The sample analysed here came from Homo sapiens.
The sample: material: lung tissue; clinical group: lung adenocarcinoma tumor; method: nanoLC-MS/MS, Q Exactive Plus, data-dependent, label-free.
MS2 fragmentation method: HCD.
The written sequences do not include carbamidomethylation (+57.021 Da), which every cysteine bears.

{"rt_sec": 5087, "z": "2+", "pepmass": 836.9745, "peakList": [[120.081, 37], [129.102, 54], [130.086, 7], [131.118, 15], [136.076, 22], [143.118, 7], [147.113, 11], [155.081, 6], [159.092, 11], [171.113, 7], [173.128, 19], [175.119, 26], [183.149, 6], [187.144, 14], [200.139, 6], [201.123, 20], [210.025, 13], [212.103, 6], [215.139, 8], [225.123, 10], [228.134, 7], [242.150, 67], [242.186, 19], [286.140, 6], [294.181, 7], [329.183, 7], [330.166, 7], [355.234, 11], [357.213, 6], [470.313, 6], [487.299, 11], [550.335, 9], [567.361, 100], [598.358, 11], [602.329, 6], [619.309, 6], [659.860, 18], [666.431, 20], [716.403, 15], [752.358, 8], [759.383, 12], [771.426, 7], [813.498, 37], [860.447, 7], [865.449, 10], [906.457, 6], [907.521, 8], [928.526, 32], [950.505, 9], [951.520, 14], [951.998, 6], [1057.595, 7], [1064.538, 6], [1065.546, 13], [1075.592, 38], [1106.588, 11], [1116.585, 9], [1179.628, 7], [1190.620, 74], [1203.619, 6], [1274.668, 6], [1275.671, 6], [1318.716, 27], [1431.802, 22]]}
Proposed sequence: LQLKDFDFVPPVVR
Estimated confidence: 0.99
Alternative assignments: none in contention
Modified residues: none; Monoisotopic mass: 1671.9348 Da; Mass error: -0.2 ppm; Matched intensity: 60%; Bond coverage: 10 of 13; Species: Homo sapiens; Observed mass: 1671.934 Da; Residues whose order the peaks leave open: L1-Q2, P11-V13
Peak assignments: y5 at 567.361, y10 at 1190.620, b2 at 242.150, y9 at 1075.592, y7 at 813.498, imm(F) at 120.081, y8 at 928.526, y11 at 1318.716, y1 at 175.119, y12 at 1431.802, y6 at 666.431, int(LK) at 242.186, y11++ at 659.860, y12++ at 716.403, b5 at 598.358, b3 at 355.234, b9 at 1106.588, b2-NH3 at 225.123, y5-NH3 at 550.335, b7 at 860.447, int(VPP) at 294.181, y13-H2O++ at 771.426, y4 at 470.313, int(LKD) at 357.213, b10++ at 602.329